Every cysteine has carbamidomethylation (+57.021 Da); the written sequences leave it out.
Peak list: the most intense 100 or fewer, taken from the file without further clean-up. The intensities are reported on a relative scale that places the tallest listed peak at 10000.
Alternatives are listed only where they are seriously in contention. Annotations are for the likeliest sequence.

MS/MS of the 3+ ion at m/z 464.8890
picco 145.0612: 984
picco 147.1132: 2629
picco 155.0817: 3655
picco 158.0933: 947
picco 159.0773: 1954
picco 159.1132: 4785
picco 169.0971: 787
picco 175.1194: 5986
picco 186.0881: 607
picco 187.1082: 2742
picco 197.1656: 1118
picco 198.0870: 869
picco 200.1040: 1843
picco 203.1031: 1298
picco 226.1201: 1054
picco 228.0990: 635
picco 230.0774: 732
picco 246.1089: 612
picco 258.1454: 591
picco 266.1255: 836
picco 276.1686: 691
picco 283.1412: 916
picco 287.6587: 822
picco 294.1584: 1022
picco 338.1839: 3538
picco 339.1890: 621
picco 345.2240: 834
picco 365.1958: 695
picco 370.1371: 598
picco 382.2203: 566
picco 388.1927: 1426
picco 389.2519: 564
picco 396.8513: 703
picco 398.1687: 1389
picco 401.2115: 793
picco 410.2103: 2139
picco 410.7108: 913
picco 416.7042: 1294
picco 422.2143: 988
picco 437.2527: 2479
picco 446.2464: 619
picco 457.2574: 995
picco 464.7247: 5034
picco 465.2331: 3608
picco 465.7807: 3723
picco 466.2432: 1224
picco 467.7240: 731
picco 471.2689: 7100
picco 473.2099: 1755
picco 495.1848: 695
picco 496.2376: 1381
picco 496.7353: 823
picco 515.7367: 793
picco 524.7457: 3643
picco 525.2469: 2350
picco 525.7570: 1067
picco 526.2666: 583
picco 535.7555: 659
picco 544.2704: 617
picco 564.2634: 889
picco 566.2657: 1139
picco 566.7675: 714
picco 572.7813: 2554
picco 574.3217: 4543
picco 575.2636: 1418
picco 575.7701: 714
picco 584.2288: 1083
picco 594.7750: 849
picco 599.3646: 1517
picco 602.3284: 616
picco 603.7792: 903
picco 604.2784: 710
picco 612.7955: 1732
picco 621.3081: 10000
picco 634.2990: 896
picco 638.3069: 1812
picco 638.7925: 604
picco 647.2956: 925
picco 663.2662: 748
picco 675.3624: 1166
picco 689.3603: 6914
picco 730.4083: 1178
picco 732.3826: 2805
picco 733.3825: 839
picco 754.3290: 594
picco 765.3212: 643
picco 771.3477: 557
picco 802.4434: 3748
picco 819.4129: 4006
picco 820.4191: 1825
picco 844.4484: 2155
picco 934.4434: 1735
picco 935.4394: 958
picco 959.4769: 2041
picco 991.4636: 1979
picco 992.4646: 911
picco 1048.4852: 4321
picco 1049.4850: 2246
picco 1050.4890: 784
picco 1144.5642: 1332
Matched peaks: y1 +R = 175.1194, y2 +Y = 338.1839, y3 +V = 437.2527, y4(2+) +H = 287.6587, y5 +T = 675.3624, y6 +G = 732.3826, y7 +S = 819.4129, y7(2+) = 410.2103, y8 +D = 934.4434, y8(2+) = 467.7240, y9 +G = 991.4636, y9(2+) = 496.2376, y10 +G = 1048.4852, y10(2+) = 524.7457, y11(2+) +T = 575.2636, y12(2+) +G = 603.7792, y13(2+) +S = 647.2956, b2 +VS = 187.1082, y1-NH3 = 158.0933, y10-H2O(2+) = 515.7367, y11-H2O(2+) = 566.2657, y12-H2O(2+) = 594.7750, b2-H2O = 169.0971, b3-H2O = 226.1201, a2 = 159.1132, internal-SGT-H2O = 228.0990, internal-GGD = 230.0774, internal-SGT = 246.1089, y2 isotope = 339.1890, y7(2+) isotope = 410.7108, y9(2+) isotope = 496.7353, y10(2+) isotope = 525.2469, y11-H2O(2+) isotope = 566.7675, y11(2+) isotope = 575.7701, y12(2+) isotope = 604.2784, y6 isotope = 733.3825, y7 isotope = 820.4191, y8 isotope = 935.4394, y9 isotope = 992.4646, y10 isotope = 1049.4850, y10 2nd isotope = 1050.4890
Top hit: VSGTGGDSGTHVYR, probability 99%
Molecular formula: C57H89N19O22
Calculated monoisotopic mass: 1391.6430 Da
Error: +1.6 ppm

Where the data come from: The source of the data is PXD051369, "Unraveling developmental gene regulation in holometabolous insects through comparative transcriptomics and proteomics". The sample is from Bombyx mori. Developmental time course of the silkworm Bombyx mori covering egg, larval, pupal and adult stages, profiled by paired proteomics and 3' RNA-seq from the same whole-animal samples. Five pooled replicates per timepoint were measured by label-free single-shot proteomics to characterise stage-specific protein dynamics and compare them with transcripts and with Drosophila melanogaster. The sample: material: whole animal; time: pupa, day 3 post-pupation; stage: pupa. Digestion: trypsin. The instrument in this experiment was Orbitrap Exploris 480; ions were fragmented by HCD.